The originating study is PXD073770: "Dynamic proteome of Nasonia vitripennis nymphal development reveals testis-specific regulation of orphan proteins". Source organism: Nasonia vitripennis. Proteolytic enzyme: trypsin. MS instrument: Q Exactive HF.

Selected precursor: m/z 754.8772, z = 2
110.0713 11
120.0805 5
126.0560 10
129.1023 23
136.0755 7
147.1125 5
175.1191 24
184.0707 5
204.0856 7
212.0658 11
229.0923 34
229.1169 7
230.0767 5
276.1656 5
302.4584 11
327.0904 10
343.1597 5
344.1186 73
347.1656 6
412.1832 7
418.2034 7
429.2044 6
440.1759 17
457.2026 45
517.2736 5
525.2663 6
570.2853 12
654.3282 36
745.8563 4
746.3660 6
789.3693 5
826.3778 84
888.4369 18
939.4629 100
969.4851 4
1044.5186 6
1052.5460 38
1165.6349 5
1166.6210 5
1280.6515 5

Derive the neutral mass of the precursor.
1507.740 Da, obtained as 2 × (m/z − 1.00728).

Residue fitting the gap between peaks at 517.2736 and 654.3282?
They sit 137.0546 apart, and that matches histidine (H) (residue mass 137.0589).

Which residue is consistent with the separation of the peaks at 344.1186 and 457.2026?
Observed 113.0840, residue mass 113.0841, matched to leucine or isoleucine (L/I).

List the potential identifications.
NNDLIIGDHVAGDR
Match probability: 99%

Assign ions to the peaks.
939.4629 y9, 826.3778 y8, 344.1186 b3, 457.2026 b4, 1052.5460 y10, 654.3282 y6, 229.0923 b2, 175.1191 y1, 440.1759 b4-NH3, 570.2853 b5, 110.0713 H immonium, 212.0658 b2-NH3, 327.0904 b3-NH3, 418.2034 y4, 229.1169 internal DL, 429.2044 a4, 347.1656 y3, 746.3660 precursor-NH3++, 517.2736 y5, 1280.6515 y12, 1165.6349 y11, 343.1597 internal NDL, 230.0767 internal ND

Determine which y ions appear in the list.
y1, y3, y4, y5, y6, y8, y9, y10, y11 and y12.

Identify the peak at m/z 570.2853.
At m/z 570.2853 the ion is b5, which denotes the first 5 residues (NNDLI), charge 1+.

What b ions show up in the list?
b2, b3, b4 and b5.

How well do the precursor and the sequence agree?
The theoretical value, m/z 754.8762, yields a relative error of +1.3 ppm.